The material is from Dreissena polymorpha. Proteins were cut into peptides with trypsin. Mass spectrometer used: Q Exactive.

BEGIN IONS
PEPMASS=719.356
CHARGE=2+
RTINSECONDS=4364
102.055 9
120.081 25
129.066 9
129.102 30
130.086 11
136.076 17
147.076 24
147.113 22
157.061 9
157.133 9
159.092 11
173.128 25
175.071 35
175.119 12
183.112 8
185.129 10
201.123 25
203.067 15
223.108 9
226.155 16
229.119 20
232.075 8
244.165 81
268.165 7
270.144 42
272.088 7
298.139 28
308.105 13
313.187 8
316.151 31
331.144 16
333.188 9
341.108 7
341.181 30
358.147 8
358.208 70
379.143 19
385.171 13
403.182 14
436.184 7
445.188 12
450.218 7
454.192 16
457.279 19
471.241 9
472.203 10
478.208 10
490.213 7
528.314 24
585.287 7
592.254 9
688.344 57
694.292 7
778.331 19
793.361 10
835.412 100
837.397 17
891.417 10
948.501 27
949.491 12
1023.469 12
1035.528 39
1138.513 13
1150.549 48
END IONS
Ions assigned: 147.113 -> y1 +K, 244.165 -> y2 +P, 358.208 -> y3 +N, 457.279 -> y4 +V, 528.314 -> y5 +A, 688.344 -> y6 +C[Carbamidomethyl], 835.412 -> y7 +F, 948.501 -> y8 +L, 1035.528 -> y9 +S, 1150.549 -> y10 +D, 175.071 -> b2 +SS, 403.182 -> b4 +ID, 490.213 -> b5 +S, 129.102 -> y1-H2O, 130.086 -> y1-NH3, 226.155 -> y2-H2O, 341.181 -> y3-NH3, 157.061 -> b2-H2O, 270.144 -> b3-H2O, 385.171 -> b4-H2O, 472.203 -> b5-H2O, 585.287 -> b6-H2O, 147.076 -> a2, 173.128 -> int SI-CO, 183.112 -> int SI-H2O, 201.123 -> int SI, 203.067 -> int DS, 229.119 -> int ID, 232.075 -> int C[Carbamidomethyl]A, 298.139 -> int SID-H2O, 308.105 -> int FC[Carbamidomethyl], 316.151 -> int SID, 331.144 -> int C[Carbamidomethyl]AV, 379.143 -> int FC[Carbamidomethyl]A, 445.188 -> int C[Carbamidomethyl]AVN, 478.208 -> int FC[Carbamidomethyl]AV, 120.081 -> imm F
Top hit: SSIDSLFC[Carbamidomethyl]AVNPK (prob. 99%)
Calculated monoisotopic mass: 1436.6970 Da
Matched intensity: 78%
Bonds covered: 11 of 12
From protein: Coronin (DPMN_178952, A0A9D4EDQ1)
Position in protein: 32-44
Taxon: Dreissena polymorpha
Neutral mass: 1436.697 Da